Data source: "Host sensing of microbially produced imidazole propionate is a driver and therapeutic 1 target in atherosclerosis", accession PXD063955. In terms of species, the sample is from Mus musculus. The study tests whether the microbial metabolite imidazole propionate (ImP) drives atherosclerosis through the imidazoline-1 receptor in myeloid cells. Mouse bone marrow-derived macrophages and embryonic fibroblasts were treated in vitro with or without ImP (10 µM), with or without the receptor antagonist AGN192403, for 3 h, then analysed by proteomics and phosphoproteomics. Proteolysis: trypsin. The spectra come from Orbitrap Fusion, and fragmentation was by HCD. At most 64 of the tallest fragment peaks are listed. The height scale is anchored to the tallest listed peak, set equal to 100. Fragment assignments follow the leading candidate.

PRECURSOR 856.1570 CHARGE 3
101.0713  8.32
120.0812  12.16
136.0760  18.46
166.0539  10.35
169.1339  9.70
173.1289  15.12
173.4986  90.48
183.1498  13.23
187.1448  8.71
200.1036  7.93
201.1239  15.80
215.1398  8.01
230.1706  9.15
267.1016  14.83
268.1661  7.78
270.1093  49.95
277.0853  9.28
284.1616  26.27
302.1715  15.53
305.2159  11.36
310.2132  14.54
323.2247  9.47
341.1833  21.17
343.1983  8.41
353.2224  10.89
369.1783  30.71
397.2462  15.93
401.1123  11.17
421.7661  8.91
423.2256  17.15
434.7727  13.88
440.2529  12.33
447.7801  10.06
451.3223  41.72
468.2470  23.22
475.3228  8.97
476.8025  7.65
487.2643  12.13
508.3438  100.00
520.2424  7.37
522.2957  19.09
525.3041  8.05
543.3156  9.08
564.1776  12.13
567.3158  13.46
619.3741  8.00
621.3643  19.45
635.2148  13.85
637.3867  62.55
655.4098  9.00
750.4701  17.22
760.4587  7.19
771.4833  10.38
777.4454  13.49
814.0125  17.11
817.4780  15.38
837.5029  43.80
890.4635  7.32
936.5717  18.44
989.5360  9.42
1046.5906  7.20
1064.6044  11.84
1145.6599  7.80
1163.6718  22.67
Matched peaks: 451.3223 (y1 +K[TMTpro]) | 508.3438 (y2 +G) | 637.3867 (y3 +E) | 750.4701 (y4 +L) | 837.5029 (y5 +S) | 936.5717 (y6 +V) | 201.1239 (b2 +SL) | 302.1715 (b3 +T) | 543.3156 (b5 +IQ) | 1064.6044 (b10) | 1163.6718 (b11 +V) | 619.3741 (y3-18) | 284.1616 (b3-18) | 397.2462 (b4-18) | 525.3041 (b5-18) | 1046.5906 (b10-18) | 1145.6599 (b11-18) | 173.1289 (a2) | 270.1093 (internal PGD) | 310.2132 (internal PIV) | 343.1983 (internal TIQ) | 353.2224 (internal VVPG) | 369.1783 (internal VPGD) | 423.2256 (internal PDPI) | 440.2529 (internal TIQP) | 468.2470 (internal PGDVV) | 522.2957 (internal PDPIV) | 567.3158 (internal PGDVVV) | 621.3643 (internal PDPIVV) | 101.0713 (imm. Q) | 305.2159 (intact tag)
Match: SLTIQPDPIVVPGDVVVSLEGK[TMTpro] (prob. 99%)
Mods: a TMTpro tag on K22
Elemental formula: C110[13C]7H197N25[15N]2O36
Cleavages seen: 11 of 21
Protein: Ganglioside GM2 activator (Gm2a, Q60648)
Protein's organism: Mus musculus
Precursor neutral mass: 2565.449 Da